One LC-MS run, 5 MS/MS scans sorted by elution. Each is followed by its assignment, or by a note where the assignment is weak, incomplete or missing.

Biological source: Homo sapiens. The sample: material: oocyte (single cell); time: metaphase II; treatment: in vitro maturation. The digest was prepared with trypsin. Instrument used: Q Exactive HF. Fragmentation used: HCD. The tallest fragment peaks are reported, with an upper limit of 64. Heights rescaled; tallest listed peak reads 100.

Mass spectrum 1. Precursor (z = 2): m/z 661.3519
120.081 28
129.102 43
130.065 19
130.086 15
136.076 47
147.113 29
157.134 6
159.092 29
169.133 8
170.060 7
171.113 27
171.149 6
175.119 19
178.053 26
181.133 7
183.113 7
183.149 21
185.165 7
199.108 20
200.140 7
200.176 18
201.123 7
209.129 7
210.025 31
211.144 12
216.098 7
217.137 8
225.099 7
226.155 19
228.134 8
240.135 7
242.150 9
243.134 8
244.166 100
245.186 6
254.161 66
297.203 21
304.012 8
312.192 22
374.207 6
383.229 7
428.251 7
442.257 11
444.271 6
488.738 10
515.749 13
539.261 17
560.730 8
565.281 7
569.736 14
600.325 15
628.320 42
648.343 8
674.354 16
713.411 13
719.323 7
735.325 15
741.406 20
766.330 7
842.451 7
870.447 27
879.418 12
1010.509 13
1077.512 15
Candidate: TPIAAGHPSMNLL
Reliability: 60%
Alternative assignments: anything else, 40%
Precursor neutral mass: 1320.689 Da
Peak labels: [(245.186, "y2"), (674.354, "y6"), (1010.509, "y10"), (199.108, "b2"), (312.192, "b3"), (383.229, "b4"), (648.343, "b7"), (1077.512, "b11"), (539.261, "b11(2+)"), (171.113, "a2")]

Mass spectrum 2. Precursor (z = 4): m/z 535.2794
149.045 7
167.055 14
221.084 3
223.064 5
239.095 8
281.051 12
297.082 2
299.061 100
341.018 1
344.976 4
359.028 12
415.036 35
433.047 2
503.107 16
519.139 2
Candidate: no reliable match
Precursor neutral mass: 2137.088 Da

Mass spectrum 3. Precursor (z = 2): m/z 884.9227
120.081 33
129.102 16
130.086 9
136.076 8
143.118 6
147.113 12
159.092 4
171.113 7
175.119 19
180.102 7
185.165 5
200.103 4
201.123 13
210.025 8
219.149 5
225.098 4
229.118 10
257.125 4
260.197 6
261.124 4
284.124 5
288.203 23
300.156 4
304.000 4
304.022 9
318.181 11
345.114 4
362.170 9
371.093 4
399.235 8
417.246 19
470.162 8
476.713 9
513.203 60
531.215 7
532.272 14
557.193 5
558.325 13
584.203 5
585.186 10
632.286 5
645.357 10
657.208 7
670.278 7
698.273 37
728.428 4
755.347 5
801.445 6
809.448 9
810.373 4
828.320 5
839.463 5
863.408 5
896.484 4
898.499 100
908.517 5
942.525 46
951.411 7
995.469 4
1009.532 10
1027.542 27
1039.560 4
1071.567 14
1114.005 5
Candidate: AVFVDLEPTVIDEIR and an iron(III) ion in place of three protons (+52.911 Da), position not fixed by the fragments
Reliability: 90%
Precursor neutral mass: 1767.831 Da
Peak labels: [(175.119, "y1"), (288.203, "y2"), (532.272, "y4"), (645.357, "y5"), (942.525, "y8"), (1071.567, "y9"), (171.113, "b2"), (318.181, "b3"), (417.246, "b4"), (585.186, "b5"), (698.273, "b6"), (399.235, "b4-H2O"), (143.118, "a2"), (557.193, "a5"), (670.278, "a6"), (120.081, "F immonium")]

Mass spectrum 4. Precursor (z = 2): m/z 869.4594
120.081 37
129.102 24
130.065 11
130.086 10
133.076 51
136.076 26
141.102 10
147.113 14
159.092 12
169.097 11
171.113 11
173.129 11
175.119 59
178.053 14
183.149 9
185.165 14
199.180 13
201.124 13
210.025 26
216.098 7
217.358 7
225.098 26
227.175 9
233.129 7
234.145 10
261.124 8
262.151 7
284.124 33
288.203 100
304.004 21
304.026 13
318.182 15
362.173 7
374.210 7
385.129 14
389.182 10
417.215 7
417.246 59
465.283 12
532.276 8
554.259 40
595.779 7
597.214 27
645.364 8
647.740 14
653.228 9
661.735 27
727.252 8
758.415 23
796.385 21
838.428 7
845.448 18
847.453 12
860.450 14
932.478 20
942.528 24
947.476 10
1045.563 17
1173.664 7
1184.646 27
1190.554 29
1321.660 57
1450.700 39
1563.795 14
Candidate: unknown
Precursor neutral mass: 1736.904 Da

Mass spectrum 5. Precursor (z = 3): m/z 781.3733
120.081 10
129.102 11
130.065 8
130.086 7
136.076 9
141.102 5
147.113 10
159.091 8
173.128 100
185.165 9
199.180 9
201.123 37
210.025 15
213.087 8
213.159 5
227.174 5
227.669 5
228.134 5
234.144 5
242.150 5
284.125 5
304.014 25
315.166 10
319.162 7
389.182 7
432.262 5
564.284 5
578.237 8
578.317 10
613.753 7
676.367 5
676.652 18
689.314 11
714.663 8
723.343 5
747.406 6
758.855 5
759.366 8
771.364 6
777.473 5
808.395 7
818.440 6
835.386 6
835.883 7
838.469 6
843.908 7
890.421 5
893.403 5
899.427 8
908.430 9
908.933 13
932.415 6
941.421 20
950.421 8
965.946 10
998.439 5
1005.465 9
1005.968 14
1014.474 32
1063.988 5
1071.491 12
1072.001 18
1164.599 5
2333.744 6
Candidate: unknown
Precursor neutral mass: 2341.098 Da